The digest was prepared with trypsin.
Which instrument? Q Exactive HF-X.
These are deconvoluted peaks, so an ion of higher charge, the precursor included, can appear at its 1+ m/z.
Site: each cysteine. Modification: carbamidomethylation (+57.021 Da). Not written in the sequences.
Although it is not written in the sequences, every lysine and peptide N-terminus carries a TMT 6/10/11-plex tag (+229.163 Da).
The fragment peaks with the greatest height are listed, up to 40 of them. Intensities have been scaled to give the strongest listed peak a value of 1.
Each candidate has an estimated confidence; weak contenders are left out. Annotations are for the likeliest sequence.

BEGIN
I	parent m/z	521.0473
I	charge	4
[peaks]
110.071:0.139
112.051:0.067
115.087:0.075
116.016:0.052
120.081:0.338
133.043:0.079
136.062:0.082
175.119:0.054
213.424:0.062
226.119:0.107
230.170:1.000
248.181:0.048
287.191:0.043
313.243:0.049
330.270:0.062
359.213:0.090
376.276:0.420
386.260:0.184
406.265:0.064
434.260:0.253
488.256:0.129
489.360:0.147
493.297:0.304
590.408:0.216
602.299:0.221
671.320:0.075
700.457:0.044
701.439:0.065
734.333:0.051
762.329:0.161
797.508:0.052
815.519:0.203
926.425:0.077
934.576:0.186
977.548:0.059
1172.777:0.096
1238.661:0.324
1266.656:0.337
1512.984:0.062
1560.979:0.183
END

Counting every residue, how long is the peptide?
The peptide has 11 residues.

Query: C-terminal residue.
K = lysine.

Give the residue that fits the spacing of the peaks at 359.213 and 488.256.
The residue mass of glutamate (E) is 129.043, which matches the gap of 129.043.

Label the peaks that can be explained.
376.276 y1 +K, 489.360 y2 +I, 590.408 y3 +T, 815.519 y5 +PQ, 1172.777 y6 +K, 359.213 b1 +E, 488.256 b2 +E, 602.299 b3 +N, 762.329 b4 +C, 1266.656 b6 +FK, 287.191 y3-NH3^2+, 700.457 y4-H2O, 701.439 y4-NH3, 797.508 y5-H2O, 734.333 a4, 1238.661 a6, 226.119 PQ internal, 120.081 imm F, 133.043 imm C(cam), 230.170 tag ion

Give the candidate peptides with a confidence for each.
EENCFKPQTIK - 99%

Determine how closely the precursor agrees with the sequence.
Taking 521.0472 as the calculated m/z, the error equals +0.3 ppm.

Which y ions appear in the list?
y1, y2, y3, y5 and y6.